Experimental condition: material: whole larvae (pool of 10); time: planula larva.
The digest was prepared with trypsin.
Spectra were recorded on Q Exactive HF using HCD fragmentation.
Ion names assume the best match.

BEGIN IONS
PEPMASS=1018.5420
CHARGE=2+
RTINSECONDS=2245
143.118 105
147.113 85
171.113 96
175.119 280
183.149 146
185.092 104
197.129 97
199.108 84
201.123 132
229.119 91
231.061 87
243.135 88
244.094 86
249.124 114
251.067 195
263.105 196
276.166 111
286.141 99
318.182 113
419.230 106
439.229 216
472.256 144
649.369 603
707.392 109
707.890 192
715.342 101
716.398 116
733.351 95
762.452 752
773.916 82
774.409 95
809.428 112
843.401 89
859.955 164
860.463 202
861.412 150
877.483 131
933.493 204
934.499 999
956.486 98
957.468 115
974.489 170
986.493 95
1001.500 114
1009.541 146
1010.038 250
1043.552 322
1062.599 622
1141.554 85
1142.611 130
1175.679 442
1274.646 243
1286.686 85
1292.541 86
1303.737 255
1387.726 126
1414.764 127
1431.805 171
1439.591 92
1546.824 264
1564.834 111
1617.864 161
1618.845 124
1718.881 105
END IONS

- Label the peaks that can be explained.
  175.119: y1 +R, 276.166: y2 +T, 439.229: y3 +Y, 649.369: y5 +PI, 762.452: y6 +L, 877.483: y7 +D, 934.499: y8 +G, 1062.599: y9 +K, 1175.679: y10 +L, 1303.737: y11 +Q, 1431.805: y12 +Q, 716.398: y12^2, 1546.824: y13 +D, 773.916: y13^2, 1617.864: y14 +A, 809.428: y14^2, 859.955: y15^2 +T, 933.493: y16^2 +F, 171.113: b2 +GL, 318.182: b3 +F, 419.230: b4 +T, 733.351: b7 +ADQ, 861.412: b8 +Q, 974.489: b9 +L, 1274.646: b12 +KGD, 1387.726: b13 +L, 1414.764: y12-NH3, 707.392: y12-H2O^2, 707.890: y12-NH3^2, 472.256: b5-H2O, 715.342: b7-H2O, 843.401: b8-H2O, 956.486: b9-H2O, 957.468: b9-NH3, 143.118: a2, 1009.541: p-H2O^2, 1010.038: p-NH3^2, 201.123: int(DL-CO), 229.119: int(DL), 244.094: int(DQ), 249.124: int(FT), 286.141: int(GDL), 860.463: y15^2 13C

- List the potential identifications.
  GLFTADQQLKGDLPIYTR - 99%

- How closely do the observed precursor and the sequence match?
  Calculated m/z 1018.5442 implies an error of -2.2 ppm.

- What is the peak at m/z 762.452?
  Ion y6 is the peak at m/z 762.452: the last 6 residues (LPIYTR), charge 1+.

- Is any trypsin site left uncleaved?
  1 missed: after K10.